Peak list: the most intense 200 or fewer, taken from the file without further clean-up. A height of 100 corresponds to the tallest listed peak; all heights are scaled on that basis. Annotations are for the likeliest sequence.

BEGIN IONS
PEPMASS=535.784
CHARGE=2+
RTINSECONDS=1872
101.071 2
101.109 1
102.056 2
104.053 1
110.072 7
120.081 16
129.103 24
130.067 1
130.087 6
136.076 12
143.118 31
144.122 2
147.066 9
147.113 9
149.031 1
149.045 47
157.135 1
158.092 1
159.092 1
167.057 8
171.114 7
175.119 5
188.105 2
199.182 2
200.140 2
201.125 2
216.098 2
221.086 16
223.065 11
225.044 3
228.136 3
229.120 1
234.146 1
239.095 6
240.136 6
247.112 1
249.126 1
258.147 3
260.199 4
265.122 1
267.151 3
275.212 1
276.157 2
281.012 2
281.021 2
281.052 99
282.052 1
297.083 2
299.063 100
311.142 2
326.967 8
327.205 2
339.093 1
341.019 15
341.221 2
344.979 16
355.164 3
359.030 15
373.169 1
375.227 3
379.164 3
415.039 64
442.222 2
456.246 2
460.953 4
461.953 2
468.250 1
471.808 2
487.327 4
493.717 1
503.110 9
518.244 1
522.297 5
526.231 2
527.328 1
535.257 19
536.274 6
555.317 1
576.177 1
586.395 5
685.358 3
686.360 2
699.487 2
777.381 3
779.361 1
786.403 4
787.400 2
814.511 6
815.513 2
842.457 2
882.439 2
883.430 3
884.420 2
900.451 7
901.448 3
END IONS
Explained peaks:
147.11: y1 +K
276.16: y2 +E
375.23: y3 +V
522.30: y4 +F
685.36: y5 +Y
786.40: y6 +T
900.45: y7 +N
171.11: b2 +AV
129.10: y1-H2O
130.09: y1-NH3
258.15: y2-H2O
882.44: y7-H2O
883.43: y7-NH3
267.15: b3-H2O
143.12: a2
101.11: K immonium
102.06: E immonium
120.08: F immonium
136.08: Y immonium
144.12: a2 iso1
686.36: y5 iso1
787.40: y6 iso1
901.45: y7 iso1
First choice: AVNTYFVEK (confidence 98%)
Mods: none
Monoisotopic mass: 1069.5444 Da
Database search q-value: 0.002
Termini: one end was not made by the enzyme

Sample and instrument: Taxon: Saccharomyces cerevisiae. The sample: material: mitochondria; genotype: fmp40 deletion; method: Orbitrap Exploris 480, DDA positive mode. The protease here was trypsin. These are HCD spectra.